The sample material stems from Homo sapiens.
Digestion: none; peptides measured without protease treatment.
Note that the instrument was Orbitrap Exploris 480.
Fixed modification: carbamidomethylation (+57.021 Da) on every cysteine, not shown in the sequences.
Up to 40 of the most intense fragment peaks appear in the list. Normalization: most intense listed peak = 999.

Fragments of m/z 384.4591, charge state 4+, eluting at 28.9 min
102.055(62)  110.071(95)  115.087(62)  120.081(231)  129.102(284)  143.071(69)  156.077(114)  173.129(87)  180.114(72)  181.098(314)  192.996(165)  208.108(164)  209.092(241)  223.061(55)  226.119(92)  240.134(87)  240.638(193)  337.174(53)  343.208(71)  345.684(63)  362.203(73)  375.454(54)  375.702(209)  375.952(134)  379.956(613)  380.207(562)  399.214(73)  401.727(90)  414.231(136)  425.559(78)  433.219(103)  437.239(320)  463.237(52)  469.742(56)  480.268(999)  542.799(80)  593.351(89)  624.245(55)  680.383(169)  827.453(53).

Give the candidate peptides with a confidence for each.
QPPQKEFSIPRAH - 99%

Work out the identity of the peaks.
* 480.27 = y4
* 379.96 = parent-H2O^4
* 380.21 = parent-NH3^4
* 437.24 = y11^3
* 209.09 = b2-NH3
* 120.08 = immonium F
* 240.64 = y4^2
* 680.38 = y6
* 208.11 = b2-H2O
* 414.23 = y7^2
* 156.08 = y1
* 433.22 = b4-H2O
* 110.07 = immonium H
* 226.12 = b2
* 593.35 = y5
* 542.80 = y9^2
* 362.20 = y9^3
* 345.68 = b6-H2O^2
* 102.06 = immonium E
* 469.74 = y8-H2O^2
* 827.45 = y7
* 463.24 = y4-NH3

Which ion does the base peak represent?
Peak at m/z 480.268, assigned y4: the last 4 residues (PRAH), charge 1+.

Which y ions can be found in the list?
y1, y4, y5, y6, y7, y9 and y11.

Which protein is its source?
Retinoic acid-induced protein 3 (GPRC5A, Q8NFJ5), residues 329 to 341.